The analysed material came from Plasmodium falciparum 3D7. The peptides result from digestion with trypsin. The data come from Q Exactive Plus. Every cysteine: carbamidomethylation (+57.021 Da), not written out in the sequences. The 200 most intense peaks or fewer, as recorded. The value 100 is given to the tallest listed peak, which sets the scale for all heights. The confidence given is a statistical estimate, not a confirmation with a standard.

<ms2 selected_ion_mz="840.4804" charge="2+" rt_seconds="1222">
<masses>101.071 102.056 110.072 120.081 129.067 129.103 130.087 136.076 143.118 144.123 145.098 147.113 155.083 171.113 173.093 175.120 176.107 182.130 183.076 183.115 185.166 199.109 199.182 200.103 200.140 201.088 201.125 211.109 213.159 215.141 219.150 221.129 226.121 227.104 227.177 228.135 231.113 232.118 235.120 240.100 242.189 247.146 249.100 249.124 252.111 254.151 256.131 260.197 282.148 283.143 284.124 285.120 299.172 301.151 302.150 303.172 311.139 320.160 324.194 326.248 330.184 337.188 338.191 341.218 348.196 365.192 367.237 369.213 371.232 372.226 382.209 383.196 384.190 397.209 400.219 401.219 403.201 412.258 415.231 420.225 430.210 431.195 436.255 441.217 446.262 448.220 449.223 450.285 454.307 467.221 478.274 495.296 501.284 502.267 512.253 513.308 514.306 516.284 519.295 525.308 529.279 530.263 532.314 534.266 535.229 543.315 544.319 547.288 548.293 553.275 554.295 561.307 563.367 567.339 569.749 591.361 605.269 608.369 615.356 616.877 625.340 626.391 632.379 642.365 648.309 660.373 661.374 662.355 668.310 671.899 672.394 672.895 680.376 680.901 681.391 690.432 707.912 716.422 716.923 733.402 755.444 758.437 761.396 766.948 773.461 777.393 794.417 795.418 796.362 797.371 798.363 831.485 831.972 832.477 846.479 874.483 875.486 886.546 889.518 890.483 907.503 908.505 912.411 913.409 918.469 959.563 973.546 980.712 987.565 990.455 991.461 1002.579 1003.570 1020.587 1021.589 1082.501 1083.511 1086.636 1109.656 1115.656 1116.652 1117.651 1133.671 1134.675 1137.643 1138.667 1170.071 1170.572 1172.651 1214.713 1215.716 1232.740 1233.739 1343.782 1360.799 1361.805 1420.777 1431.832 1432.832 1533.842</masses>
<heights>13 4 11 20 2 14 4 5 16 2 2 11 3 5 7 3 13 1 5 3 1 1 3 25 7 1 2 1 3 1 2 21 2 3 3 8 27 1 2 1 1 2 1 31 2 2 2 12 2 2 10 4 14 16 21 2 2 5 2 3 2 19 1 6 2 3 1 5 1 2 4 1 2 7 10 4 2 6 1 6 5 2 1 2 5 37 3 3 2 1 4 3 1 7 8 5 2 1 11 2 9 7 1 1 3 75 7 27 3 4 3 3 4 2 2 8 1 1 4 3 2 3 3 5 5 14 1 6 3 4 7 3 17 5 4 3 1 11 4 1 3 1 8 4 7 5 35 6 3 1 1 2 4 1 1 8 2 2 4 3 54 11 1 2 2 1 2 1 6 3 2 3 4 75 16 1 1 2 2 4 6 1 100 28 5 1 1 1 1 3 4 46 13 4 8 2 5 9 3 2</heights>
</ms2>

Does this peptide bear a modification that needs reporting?
No, none to report.

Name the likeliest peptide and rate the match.
* FTAQVIILNHPGEIK - 99%

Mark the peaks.
147.113 -> y1 +K, 260.197 -> y2 +I, 446.262 -> y4 +GE, 543.315 -> y5 +P, 680.376 -> y6 +H, 794.417 -> y7 +N, 907.503 -> y8 +L, 1020.587 -> y9 +I, 1133.671 -> y10 +I, 567.339 -> y10++, 1232.740 -> y11 +V, 616.877 -> y11++, 1360.799 -> y12 +Q, 680.901 -> y12++, 1431.832 -> y13 +A, 716.422 -> y13++, 766.948 -> y14++ +T, 249.124 -> b2 +FT, 320.160 -> b3 +A, 448.220 -> b4 +Q, 547.288 -> b5 +V, 660.373 -> b6 +I, 773.461 -> b7 +I, 886.546 -> b8 +L, 1137.643 -> b10 +NH, 1533.842 -> b14, 129.103 -> y1-H2O, 130.087 -> y1-NH3, 242.189 -> y2-H2O, 371.232 -> y3-H2O, 525.308 -> y5-H2O, 777.393 -> y7-NH3, 890.483 -> y8-NH3, 1002.579 -> y9-H2O, 1115.656 -> y10-H2O, 1116.652 -> y10-NH3, 1215.716 -> y11-NH3, 1343.782 -> y12-NH3, 671.899 -> y12-H2O++, 672.394 -> y12-NH3++, 707.912 -> y13-NH3++, 758.437 -> y14-NH3++, 231.113 -> b2-H2O, 302.150 -> b3-H2O, 430.210 -> b4-H2O, 431.195 -> b4-NH3, 529.279 -> b5-H2O, 530.263 -> b5-NH3, 642.365 -> b6-H2O, 755.444 -> b7-H2O, 221.129 -> a2, 420.225 -> a4, 519.295 -> a5, 632.379 -> a6, 1109.656 -> a10, 831.972 -> precursor-NH3++, 145.098 -> internal TA-CO, 155.083 -> internal PG, 173.093 -> internal TA, 185.166 -> internal VI-CO, 199.182 -> internal II-CO, 200.103 -> internal AQ, 200.140 -> internal QV-CO, 213.159 -> internal VI, 227.177 -> internal II, 228.135 -> internal QV, 235.120 -> internal HP, 252.111 -> internal NH, 283.143 -> internal TAQ-H2O, 284.124 -> internal PGE, 299.172 -> internal AQV, 301.151 -> internal TAQ, 341.218 -> internal QVI, 365.192 -> internal LNH, 397.209 -> internal PGEI, 400.219 -> internal TAQV, 412.258 -> internal AQVI, 454.307 -> internal QVII, 101.071 -> immonium Q, 102.056 -> immonium E, 110.072 -> immonium H, 120.081 -> immonium F, 232.118 -> b2-H2O 13C, 401.219 -> internal TAQV 13C, 449.223 -> b4 13C, 544.319 -> y5 13C, 548.293 -> b5 13C, 661.374 -> b6 13C, 672.895 -> y12-NH3++ 13C, 716.923 -> y13++ 13C, 795.418 -> y7 13C, 832.477 -> precursor-NH3++ 13C, 908.505 -> y8 13C, 1021.589 -> y9 13C, 1117.651 -> y10-NH3 13C, 1134.675 -> y10 13C, 1233.739 -> y11 13C, 1361.805 -> y12 13C, 1432.832 -> y13 13C

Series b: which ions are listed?
b2, b3, b4, b5, b6, b7, b8, b10 and b14.